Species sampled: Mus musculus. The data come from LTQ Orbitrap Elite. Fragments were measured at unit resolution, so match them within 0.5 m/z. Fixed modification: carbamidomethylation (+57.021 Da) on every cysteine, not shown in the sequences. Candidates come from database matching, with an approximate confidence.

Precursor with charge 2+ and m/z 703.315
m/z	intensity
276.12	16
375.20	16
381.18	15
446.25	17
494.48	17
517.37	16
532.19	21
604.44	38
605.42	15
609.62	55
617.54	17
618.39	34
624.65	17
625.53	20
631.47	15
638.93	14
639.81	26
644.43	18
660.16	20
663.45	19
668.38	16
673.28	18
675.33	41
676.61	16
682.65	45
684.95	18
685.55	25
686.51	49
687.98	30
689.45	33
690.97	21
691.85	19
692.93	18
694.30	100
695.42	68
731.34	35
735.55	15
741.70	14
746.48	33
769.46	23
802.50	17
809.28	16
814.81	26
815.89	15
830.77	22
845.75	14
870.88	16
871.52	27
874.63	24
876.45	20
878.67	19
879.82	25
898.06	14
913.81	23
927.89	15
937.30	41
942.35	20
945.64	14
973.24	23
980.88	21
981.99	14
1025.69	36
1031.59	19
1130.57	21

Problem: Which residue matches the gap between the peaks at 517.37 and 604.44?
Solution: Measured gap 87.07 versus residue mass 87.03: a match to serine (S).

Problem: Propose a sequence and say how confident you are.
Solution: [-17.0265]-CGEMAQAASAAVTR [99%]

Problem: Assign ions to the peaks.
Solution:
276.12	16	y(2)
375.20	16	y(3)
381.18	15	?
446.25	17	y(4)
494.48	17	?
517.37	16	y(5)
532.19	21	b(5)
604.44	38	y(6)
605.42	15	y(6) isotope
609.62	55	?
617.54	17	?
618.39	34	?
624.65	17	?
625.53	20	?
631.47	15	?
638.93	14	?
639.81	26	?
644.43	18	?
660.16	20	b(6)
663.45	19	?
668.38	16	?
673.28	18	?
675.33	41	y(7)
676.61	16	?
682.65	45	?
684.95	18	?
685.55	25	?
686.51	49	?
687.98	30	?
689.45	33	?
690.97	21	?
691.85	19	?
692.93	18	?
694.30	100	precursor-H2O++
695.42	68	?
731.34	35	b(7)
735.55	15	?
741.70	14	?
746.48	33	y(8)
769.46	23	?
802.50	17	b(8)
809.28	16	?
814.81	26	?
815.89	15	?
830.77	22	?
845.75	14	?
870.88	16	?
871.52	27	?
874.63	24	y(9)
876.45	20	?
878.67	19	?
879.82	25	?
898.06	14	?
913.81	23	?
927.89	15	?
937.30	41	?
942.35	20	b(10)-H2O
945.64	14	y(10)
973.24	23	?
980.88	21	?
981.99	14	?
1025.69	36	?
1031.59	19	b(11)
1130.57	21	b(12)

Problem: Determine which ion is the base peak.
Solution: m/z 694.30, ion precursor-H2O++, the whole peptide after loss of water.

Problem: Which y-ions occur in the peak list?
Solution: y2, y3, y4, y5, y6, y7, y8, y9 and y10.